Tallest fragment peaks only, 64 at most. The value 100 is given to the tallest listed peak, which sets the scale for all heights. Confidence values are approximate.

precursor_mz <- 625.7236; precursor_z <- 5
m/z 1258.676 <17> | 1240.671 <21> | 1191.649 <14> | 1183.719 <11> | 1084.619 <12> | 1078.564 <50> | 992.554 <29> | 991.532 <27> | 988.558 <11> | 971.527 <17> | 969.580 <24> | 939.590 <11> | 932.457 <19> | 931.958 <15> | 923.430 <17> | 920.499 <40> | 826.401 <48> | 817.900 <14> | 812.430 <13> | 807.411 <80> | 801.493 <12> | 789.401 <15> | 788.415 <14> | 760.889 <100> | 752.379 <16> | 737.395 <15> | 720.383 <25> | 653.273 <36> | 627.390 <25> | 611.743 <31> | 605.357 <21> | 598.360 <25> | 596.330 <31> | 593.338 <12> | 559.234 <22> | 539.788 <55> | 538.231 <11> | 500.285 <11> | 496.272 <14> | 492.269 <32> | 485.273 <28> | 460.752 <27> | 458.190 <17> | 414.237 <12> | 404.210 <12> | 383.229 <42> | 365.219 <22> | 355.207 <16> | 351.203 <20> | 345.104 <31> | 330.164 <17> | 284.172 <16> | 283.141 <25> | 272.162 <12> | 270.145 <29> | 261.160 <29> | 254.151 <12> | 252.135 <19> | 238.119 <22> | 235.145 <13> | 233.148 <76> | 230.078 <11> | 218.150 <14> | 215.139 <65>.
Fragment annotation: 284.17 -> y2, 355.21 -> y3, 492.27 -> y4, 605.36 -> y5, 720.38 -> y6, 807.41 -> y7, 404.21 -> y7++, 920.50 -> y8, 460.75 -> y8++, 991.53 -> y9, 496.27 -> y9++, 1078.56 -> y10, 539.79 -> y10++, 737.40 -> y14++, 414.24 -> b4, 485.27 -> b5, 598.36 -> b6, 1191.65 -> b12, 596.33 -> b12++, 760.89 -> b15++, 826.40 -> b16++, 931.96 -> b18++, 789.40 -> y7-H2O, 752.38 -> b15-NH3++, 817.90 -> b16-NH3++, 215.14 -> int. LT, 254.15 -> int. ALS-H2O, 272.16 -> int. ALS, 283.14 -> int. PNA, 932.46 -> b18++ M+1
Putative peptide: KVADALTNAVAHVDDMPNALSALSDLHAHK
Match probability: 0.99
Mods: none | Explained intensity: 55% | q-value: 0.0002 | Measured neutral mass: 3123.582 Da

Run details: The sample was prepared from Homo sapiens. Recorded for this sample: material: cerebral thrombus; clinical group: acute ischemic stroke with large vessel occlusion; treatment: mechanical thrombectomy; extract: gel portion 130-40 kDa, in-gel tryptic digest. The enzyme used for digestion was trypsin. Acquisition details: instrument Q Exactive, fragmentation HCD.